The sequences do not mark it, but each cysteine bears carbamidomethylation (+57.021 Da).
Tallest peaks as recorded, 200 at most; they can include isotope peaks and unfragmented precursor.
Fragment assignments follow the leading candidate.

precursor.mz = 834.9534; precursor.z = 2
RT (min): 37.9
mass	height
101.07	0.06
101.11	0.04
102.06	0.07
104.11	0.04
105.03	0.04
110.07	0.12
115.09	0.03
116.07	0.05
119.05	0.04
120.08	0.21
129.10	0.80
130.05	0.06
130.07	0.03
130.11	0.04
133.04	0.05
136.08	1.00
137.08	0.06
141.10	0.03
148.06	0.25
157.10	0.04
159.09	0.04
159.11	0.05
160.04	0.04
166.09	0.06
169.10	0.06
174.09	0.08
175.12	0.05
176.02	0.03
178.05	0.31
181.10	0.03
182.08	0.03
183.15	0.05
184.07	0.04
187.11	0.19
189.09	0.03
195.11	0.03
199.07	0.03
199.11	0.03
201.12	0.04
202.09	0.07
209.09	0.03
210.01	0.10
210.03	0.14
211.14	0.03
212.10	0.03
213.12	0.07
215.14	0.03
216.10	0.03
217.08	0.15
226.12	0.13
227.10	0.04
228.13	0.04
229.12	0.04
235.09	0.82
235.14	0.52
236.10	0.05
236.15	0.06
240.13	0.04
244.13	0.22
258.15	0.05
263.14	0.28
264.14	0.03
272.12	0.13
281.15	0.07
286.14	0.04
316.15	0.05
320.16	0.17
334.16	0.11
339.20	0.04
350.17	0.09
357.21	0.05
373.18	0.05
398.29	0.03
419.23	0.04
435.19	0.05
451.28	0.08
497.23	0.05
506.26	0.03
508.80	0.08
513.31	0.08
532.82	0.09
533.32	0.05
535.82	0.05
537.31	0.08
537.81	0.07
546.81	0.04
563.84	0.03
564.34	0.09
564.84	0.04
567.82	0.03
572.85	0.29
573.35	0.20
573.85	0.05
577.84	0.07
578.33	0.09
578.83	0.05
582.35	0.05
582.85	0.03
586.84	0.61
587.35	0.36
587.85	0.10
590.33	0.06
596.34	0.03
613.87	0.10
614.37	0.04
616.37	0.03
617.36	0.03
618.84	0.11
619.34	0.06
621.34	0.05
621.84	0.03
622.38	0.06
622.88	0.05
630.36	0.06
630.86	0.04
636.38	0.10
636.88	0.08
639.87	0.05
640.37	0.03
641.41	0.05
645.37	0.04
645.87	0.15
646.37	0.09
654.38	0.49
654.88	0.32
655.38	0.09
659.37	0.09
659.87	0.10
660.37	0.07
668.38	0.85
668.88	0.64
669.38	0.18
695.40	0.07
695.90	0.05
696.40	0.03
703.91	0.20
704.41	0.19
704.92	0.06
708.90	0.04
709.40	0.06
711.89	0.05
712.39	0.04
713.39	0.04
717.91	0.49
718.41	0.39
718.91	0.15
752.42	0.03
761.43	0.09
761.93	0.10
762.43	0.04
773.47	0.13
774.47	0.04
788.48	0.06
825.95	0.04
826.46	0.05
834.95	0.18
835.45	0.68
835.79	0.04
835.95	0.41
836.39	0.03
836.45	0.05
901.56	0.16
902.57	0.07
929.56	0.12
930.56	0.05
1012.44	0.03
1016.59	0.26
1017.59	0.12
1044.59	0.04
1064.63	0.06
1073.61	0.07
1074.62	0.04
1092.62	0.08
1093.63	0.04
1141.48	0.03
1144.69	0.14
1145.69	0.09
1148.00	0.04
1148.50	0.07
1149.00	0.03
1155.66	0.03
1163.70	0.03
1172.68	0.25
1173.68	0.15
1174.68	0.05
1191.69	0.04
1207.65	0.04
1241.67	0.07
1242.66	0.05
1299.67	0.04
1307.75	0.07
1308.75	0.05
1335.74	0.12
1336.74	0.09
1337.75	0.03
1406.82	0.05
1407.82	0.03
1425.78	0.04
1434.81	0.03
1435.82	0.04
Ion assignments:
101.11 → a(1)
102.06 → imm. E
120.08 → imm. F
129.10 → internal GV-CO
130.05 → y(1)-H2O
130.11 → internal GV-CO 13C
136.08 → imm. Y
137.08 → imm. Y 13C
148.06 → y(1)
157.10 → internal GV
159.11 → internal VS-CO
169.10 → internal VS-H2O
187.11 → internal VS
201.12 → internal DI-CO
217.08 → y(2)-H2O
226.12 → b(2)-H2O
227.10 → b(2)-NH3
229.12 → internal DI
235.09 → y(2)
235.14 → internal VY-CO
236.10 → y(2) 13C
236.15 → internal VY-CO 13C
244.13 → b(2)
263.14 → internal VY
264.14 → internal VY 13C
272.12 → internal DGV
286.14 → internal LDG
316.15 → y(3)-H2O
320.16 → internal GVY
334.16 → y(3)
339.20 → b(3)-H2O
350.17 → internal YVS
357.21 → b(3)
398.29 → internal IRK
419.23 → internal GVYV
435.19 → internal DGVY
451.28 → b(7)²⁺
497.23 → y(4)
508.80 → b(8)²⁺
513.31 → b(4)
537.31 → b(9)²⁺
537.81 → b(9)²⁺ 13C
577.84 → b(10)-H2O²⁺
578.33 → b(10)-NH3²⁺
578.83 → b(10)-NH3²⁺ 13C
586.84 → b(10)²⁺
587.35 → b(10)²⁺ 13C
587.85 → b(10)²⁺ 13C2
641.41 → b(5)
659.37 → b(11)-H2O²⁺
659.87 → b(11)-NH3²⁺
660.37 → b(11)-NH3²⁺ 13C
668.38 → b(11)²⁺
668.88 → b(11)²⁺ 13C
669.38 → b(11)²⁺ 13C2
708.90 → b(12)-H2O²⁺
709.40 → b(12)-H2O²⁺ 13C
717.91 → b(12)²⁺
718.41 → b(12)²⁺ 13C
718.91 → b(12)²⁺ 13C2
752.42 → b(13)-H2O²⁺
761.43 → b(13)²⁺
761.93 → b(13)²⁺ 13C
762.43 → b(13)²⁺ 13C2
788.48 → b(6)
825.95 → p-H2O²⁺
826.46 → p-H2O²⁺ 13C
834.95 → p²⁺
901.56 → b(7)
902.57 → b(7) 13C
1016.59 → b(8)
1017.59 → b(8) 13C
1073.61 → b(9)
1074.62 → b(9) 13C
1144.69 → a(10)
1145.69 → a(10) 13C
1155.66 → b(10)-NH3
1172.68 → b(10)
1173.68 → b(10) 13C
1174.68 → b(10) 13C2
1307.75 → a(11)
1308.75 → a(11) 13C
1335.74 → b(11)
1336.74 → b(11) 13C
1337.75 → b(11) 13C2
1406.82 → a(12)
1407.82 → a(12) 13C
1425.78 → y(12)
1434.81 → b(12)
1435.82 → b(12) 13C
Matches:
* KDIRKFLDGVYVSE - almost certain, 99%
Modifications: none; Molecular formula: C76H121N19O23; Monoisotopic mass: 1667.8883 Da; Bond coverage: 12 of 13; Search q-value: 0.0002; Precursor neutral mass: 1667.892 Da

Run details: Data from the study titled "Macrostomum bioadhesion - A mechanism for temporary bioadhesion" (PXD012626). Material from Macrostomum lignano was analysed. Proteins were cut into peptides with Lys-N. Note that the data were acquired on Q Exactive with HCD fragmentation.